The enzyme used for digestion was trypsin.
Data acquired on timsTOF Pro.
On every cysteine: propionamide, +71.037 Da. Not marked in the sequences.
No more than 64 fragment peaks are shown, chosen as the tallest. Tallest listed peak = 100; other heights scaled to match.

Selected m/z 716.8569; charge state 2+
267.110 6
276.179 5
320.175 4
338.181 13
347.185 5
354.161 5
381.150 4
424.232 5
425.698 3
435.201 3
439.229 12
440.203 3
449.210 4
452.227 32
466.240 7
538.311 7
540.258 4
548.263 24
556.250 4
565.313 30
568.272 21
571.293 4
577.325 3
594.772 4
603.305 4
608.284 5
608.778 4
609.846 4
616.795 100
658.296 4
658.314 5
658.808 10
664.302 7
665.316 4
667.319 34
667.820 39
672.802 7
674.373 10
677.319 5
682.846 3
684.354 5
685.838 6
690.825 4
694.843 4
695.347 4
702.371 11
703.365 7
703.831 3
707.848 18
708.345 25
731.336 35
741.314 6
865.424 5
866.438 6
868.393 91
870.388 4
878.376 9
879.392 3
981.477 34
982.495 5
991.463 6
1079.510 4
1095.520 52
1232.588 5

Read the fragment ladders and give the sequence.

Neutral precursor mass: 1431.699 Da, from m/z 716.8569 at charge 2+.

The y ladder begins at 19.018 (water plus a proton) and is read from the C-terminus:
y 439.229: +420.211 = an unresolved gap
y 568.272: +129.043 = E
y 731.336: +163.064 = Y
y 868.393: +137.057 = H
y 981.477: +113.084 = L/I
y 1232.588: +251.111 = possibly H + N
Subtracting the last y ion from MH+: 200.12 = possibly L/I + S, or T + V

b series | from N-terminus | start H+ (1.007):
b 338.181: +337.174 = an unresolved gap
b 452.227: +114.046 = N
b 565.313: +113.086 = L/I
b 702.371: +137.058 = H
b 865.424: +163.053 = Y
b 1095.520: +230.096 = possibly E + T, or M + V
Remaining mass between the last b ion and MH+ - H2O: 319.18 = possibly R + Y

Between the cleavages of b 338.181 and y 1232.588, by the precursor mass: 137.06 = H
Between the cleavages of b 1095.520 and y 439.229, by the precursor mass: 101.04 = T

Result: [200.12]HNLHYET[319.18], incomplete where a mass is shown. L is written for L/I.

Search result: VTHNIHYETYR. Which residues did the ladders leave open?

Gap 200.12 -> VT (200.116)
Gap 319.18 -> YR (319.164)
The whole peptide comes to 1431.690 Da, against 1431.699 measured.

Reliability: secure
Peak assignments:
* 439.229 = y3
* 568.272 = y4
* 731.336 = y5
* 868.393 = y6
* 981.477 = y7
* 1232.588 = y9
* 616.795 = y9²⁺
* 667.319 = y10²⁺
* 338.181 = b3
* 452.227 = b4
* 565.313 = b5
* 702.371 = b6
* 865.424 = b7
* 1095.520 = b9
* 548.263 = b9²⁺
* 425.698 = y6-H2O²⁺
* 608.284 = y9-NH3²⁺
* 658.314 = y10-H2O²⁺
* 658.808 = y10-NH3²⁺
* 320.175 = b3-H2O
* 435.201 = b4-NH3
* 684.354 = b6-H2O
* 424.232 = a4
* 674.373 = a6
* 707.848 = prec-H2O²⁺
* 708.345 = prec-NH3²⁺
* 466.240 = internal THNI
* 667.820 = y10²⁺ isotope